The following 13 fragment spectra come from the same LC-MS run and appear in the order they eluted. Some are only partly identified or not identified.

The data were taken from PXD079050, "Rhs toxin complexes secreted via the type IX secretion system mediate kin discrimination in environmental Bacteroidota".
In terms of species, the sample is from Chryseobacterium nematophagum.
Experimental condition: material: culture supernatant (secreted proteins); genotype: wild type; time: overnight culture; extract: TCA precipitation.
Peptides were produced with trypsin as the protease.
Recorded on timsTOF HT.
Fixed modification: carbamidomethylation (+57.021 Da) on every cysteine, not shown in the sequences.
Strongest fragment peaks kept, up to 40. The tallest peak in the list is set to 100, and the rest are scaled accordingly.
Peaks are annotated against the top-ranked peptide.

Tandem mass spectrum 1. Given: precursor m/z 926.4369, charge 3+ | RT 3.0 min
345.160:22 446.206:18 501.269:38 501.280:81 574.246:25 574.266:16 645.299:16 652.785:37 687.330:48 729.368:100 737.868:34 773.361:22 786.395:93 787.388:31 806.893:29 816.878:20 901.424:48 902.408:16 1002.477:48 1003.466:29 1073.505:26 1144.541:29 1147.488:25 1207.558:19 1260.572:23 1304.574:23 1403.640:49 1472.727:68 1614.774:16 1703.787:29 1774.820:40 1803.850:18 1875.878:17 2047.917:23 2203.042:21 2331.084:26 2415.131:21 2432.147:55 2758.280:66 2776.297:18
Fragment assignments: nothing assigned
Top candidate: no reliable match
A peptide near this m/z would explain some peaks: NMVTGAAQMDGAILVCAATDGPMPQTR, charge 3, m/z 926.10; its peaks: 345.160 = b3; 446.206 = b4; 501.280 = y4; 574.266 = b6; 645.299 = b7; 729.368 = y6; 773.361 = b8; 786.395 = y7; 901.424 = y8; 1073.505 = y10; 1144.541 = y11; 1147.488 = b12; 1260.572 = b13; 1304.574 = y12; 1403.640 = y13; 1472.727 = b15; 1703.787 = b17; 1774.820 = b18; 1875.878 = b19; 2047.917 = b21; 2203.042 = y21; 2331.084 = y23; 2432.147 = y24

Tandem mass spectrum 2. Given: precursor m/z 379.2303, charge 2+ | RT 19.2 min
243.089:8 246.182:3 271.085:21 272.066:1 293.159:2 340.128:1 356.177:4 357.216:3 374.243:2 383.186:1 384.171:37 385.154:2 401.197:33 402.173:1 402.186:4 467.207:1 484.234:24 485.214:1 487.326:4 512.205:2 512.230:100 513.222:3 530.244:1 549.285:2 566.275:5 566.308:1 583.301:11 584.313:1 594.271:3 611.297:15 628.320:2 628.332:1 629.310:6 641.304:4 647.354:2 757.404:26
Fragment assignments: nothing assigned
Top candidate: not identified

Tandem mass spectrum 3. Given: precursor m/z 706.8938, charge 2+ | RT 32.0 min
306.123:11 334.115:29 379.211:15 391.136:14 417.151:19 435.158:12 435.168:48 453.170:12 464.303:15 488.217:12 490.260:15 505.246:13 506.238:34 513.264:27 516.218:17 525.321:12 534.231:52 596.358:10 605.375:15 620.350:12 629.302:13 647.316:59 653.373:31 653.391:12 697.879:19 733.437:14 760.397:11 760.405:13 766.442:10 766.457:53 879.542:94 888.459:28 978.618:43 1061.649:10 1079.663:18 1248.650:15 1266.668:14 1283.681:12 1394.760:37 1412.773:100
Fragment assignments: nothing assigned
Top candidate: unknown

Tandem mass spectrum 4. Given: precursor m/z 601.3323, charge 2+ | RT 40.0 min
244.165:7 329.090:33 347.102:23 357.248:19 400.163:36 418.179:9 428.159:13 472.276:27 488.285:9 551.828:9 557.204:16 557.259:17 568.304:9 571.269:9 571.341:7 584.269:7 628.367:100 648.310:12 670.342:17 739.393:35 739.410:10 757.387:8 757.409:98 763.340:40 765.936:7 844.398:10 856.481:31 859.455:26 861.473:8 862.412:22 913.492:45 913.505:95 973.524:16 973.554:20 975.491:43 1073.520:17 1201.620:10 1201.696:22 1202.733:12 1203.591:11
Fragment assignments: 488.285 = y5; 648.310 = y6; 763.340 = y7; 862.412 = y8; 975.491 = y9; 844.398 = y8-H2O
Top candidate: LILVDCGLGNK
Confidence: probable, 90%

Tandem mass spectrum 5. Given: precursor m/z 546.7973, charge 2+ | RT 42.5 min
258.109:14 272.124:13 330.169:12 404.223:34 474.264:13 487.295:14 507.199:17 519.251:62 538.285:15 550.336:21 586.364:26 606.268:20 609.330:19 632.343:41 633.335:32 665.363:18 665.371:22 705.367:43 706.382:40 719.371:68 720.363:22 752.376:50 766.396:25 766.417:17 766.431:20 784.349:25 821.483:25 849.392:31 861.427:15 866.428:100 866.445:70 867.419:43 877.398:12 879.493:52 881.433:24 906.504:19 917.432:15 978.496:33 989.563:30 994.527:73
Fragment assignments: nothing assigned
Top candidate: no confident match

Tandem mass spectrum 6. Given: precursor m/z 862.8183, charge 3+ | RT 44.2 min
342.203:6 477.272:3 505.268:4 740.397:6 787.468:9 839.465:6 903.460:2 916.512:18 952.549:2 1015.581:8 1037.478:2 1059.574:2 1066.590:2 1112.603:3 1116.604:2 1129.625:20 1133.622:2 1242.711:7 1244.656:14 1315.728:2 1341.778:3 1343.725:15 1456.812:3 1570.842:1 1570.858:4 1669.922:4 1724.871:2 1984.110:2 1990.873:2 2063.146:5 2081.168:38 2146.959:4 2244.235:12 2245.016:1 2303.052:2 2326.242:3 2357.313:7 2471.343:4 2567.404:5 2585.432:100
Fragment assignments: nothing assigned
Top candidate: unassigned
A peptide near this m/z would explain some peaks: LDIYPTKVEGQVINVEGNDKILK, charge 3, m/z 862.47; its peaks: 342.203 = b3; 505.268 = b4; 787.468 = y7; 916.512 = y8; 1015.581 = y9; 1059.574 = b9; 1129.625 = y10; 1242.711 = y11; 1244.656 = b11; 1341.778 = y12; 1343.725 = b12; 1456.812 = b13; 1570.842 = b14; 1669.922 = b15; 1984.110 = y18; 2081.168 = y19; 2244.235 = y20; 2326.242 = b21; 2357.313 = y21

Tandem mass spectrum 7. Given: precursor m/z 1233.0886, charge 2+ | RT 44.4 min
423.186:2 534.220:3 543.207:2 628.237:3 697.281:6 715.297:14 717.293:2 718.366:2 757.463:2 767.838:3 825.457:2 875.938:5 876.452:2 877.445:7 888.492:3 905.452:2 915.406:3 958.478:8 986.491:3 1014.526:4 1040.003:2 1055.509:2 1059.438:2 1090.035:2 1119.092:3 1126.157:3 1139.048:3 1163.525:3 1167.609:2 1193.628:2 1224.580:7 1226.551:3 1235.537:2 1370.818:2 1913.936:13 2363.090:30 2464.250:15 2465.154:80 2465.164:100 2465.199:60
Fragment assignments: nothing assigned
Top candidate: not identified

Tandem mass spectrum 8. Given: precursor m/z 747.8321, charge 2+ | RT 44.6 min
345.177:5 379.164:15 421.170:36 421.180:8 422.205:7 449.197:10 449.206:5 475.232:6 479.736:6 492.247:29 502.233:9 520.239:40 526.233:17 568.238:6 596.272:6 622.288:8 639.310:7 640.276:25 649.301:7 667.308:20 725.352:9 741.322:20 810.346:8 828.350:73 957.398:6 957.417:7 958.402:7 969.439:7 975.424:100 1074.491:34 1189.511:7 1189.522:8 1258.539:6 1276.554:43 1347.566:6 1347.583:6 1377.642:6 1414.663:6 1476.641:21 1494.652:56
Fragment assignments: nothing assigned
Top candidate: unidentified

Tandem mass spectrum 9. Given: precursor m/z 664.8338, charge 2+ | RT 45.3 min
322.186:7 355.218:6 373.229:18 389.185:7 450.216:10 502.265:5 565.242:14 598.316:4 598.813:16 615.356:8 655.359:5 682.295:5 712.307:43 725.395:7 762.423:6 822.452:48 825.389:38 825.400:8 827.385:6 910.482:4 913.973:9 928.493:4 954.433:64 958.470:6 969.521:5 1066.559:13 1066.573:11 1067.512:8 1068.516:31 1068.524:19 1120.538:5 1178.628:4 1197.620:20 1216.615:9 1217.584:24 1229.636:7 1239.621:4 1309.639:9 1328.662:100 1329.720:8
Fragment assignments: nothing assigned
Top candidate: no peptide assigned
A peptide near this m/z would explain some peaks: MKIELFDMSGR, charge 2, m/z 663.83; its peaks: 373.229 = b3; 450.216 = y4; 565.242 = y5; 615.356 = b5; 712.307 = y6; 762.423 = b6; 825.389 = y7; 954.433 = y8; 1067.512 = y9

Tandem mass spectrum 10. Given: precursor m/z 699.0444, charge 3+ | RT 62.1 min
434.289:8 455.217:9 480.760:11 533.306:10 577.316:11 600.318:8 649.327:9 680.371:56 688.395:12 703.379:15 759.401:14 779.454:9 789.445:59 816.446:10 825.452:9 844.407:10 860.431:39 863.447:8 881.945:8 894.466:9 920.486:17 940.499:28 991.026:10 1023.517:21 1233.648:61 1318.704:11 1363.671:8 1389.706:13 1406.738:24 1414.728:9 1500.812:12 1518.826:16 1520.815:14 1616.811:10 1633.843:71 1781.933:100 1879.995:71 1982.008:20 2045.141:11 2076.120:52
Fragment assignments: nothing assigned
Top candidate: unidentified
A peptide near this m/z would explain some peaks: LTVFDISGKNVMTQNVTVK, charge 3, m/z 698.71; its peaks: 688.395 = y6; 789.445 = y7; 920.486 = y8; 1406.738 = b13; 1518.826 = y14; 1879.995 = y17

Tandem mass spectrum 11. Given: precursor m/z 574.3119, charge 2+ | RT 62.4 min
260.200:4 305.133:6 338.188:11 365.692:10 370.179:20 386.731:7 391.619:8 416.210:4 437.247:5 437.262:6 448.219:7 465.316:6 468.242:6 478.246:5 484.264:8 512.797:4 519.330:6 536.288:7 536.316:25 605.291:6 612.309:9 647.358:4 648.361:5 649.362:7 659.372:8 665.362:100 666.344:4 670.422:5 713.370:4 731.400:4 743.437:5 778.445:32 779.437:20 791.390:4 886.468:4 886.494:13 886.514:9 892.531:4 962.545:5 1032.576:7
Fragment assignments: nothing assigned
Top candidate: not identified

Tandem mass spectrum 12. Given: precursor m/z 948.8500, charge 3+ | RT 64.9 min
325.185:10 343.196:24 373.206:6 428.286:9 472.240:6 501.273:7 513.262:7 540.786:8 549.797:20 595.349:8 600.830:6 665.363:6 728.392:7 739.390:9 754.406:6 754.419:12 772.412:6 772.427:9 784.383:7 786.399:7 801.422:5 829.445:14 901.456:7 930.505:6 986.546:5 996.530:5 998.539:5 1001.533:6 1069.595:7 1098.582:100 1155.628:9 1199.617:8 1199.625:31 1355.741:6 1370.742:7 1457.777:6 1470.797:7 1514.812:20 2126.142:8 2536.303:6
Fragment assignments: 595.349 = y5; 829.445 = y7; 930.505 = y8; 1001.533 = y9; 501.273 = y9^2+; 1098.582 = y10; 549.797 = y10^2+; 1199.625 = y11; 1470.797 = y14; 343.196 = b4; 772.427 = b9; 986.546 = b11; 540.786 = y10-H2O^2+; 2126.142 = y21-H2O; 325.185 = b4-H2O; 754.406 = b9-H2O; 1069.595 = b12-H2O; 1457.777 = b16-H2O; 1514.812 = b17-H2O; 373.206 = internal-STAL
Top candidate: GATLIGSTALTTSTVTGLTPATAYTFTVK
Confidence: probable, 90%

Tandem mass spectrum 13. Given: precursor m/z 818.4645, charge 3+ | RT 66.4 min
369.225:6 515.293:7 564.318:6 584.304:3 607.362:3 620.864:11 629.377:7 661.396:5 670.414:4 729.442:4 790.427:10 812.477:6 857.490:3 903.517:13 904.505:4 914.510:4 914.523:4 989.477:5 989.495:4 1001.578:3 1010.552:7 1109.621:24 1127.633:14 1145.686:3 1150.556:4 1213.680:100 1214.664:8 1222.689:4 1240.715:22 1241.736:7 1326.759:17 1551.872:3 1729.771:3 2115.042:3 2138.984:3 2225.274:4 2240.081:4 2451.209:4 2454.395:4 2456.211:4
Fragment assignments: 661.396 = y7; 790.427 = y8; 903.517 = y9; 1213.680 = y12; 1326.759 = y13; 1127.633 = b10; 564.318 = b10^2+; 1240.715 = b11; 620.864 = b11^2+; 1010.552 = b9-H2O; 1109.621 = b10-H2O; 1222.689 = b11-H2O
Top candidate: TQEVLKELSVIPNVIEASVISGK
Confidence: uncertain, 60%